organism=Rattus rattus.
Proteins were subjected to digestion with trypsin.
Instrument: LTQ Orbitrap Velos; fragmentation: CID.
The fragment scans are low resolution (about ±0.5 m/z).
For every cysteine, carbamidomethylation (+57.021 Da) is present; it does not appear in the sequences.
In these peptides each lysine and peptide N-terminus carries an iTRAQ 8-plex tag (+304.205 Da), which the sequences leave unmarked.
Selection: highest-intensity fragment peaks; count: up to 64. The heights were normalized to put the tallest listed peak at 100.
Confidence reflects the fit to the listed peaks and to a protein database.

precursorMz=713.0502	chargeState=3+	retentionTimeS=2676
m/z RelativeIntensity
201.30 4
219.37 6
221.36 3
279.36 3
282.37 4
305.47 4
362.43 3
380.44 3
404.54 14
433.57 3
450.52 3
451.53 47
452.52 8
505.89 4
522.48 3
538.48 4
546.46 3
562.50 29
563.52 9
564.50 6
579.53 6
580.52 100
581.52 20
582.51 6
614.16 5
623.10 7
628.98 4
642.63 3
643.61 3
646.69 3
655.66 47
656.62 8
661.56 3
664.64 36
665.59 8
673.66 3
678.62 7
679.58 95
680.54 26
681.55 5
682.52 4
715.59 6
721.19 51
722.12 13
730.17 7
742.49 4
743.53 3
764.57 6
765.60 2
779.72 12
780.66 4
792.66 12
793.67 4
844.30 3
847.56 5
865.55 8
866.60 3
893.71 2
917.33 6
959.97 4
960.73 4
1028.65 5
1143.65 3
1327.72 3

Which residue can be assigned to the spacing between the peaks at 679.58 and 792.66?
A residue mass of 113.08, that of leucine or isoleucine (L/I), matches the observed gap of 113.08.

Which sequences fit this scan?
VCEATYDTTLVEK
Match probability: 0.99
Could also be: n/a

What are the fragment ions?
  451.53 y1
  580.52 y2
  679.58 y3
  792.66 y4
  893.71 y5
  404.54 b1
  764.57 b4
  865.55 b5
  1028.65 b6
  1143.65 b7
  623.10 b8(2+)
  730.17 b10(2+)
  779.72 b11(2+)
  562.50 y2-H2O
  661.56 y3-H2O
  847.56 b5-H2O
  505.89 b6-H2O(2+)
  1327.72 b9-H2O
  664.64 b9-H2O(2+)
  721.19 b10-H2O(2+)
  452.52 y1 13C
  581.52 y2 13C
  680.54 y3 13C
  765.60 b4 13C
  793.67 y4 13C
  866.60 b5 13C